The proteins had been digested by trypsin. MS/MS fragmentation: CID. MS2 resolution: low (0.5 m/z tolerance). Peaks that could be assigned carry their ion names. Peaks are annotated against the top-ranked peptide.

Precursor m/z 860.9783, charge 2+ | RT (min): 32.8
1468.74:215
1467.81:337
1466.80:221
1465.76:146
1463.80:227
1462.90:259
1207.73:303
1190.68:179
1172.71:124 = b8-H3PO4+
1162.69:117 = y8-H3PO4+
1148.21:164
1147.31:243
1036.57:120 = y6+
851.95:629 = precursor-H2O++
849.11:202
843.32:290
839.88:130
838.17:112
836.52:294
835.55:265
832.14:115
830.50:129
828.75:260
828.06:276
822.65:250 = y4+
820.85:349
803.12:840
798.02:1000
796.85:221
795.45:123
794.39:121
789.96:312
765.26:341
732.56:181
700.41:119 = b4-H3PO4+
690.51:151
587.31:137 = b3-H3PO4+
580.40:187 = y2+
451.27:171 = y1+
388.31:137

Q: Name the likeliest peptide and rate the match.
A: (tmtpro)-RGS(ph)LTLEEK(tmtpro)
Assignment confidence: 98%

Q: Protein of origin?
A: SCY1-like protein 2 (Scyl2, Q8CFE4), residues 675 to 683.

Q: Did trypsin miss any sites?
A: 1 missed, following R1.

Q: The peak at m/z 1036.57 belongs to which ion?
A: The peak at m/z 1036.57 is assigned to y6+, which represents the last 6 residues (LTLEEK), charge 1+.

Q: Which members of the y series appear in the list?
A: y1, y2, y4 and y6.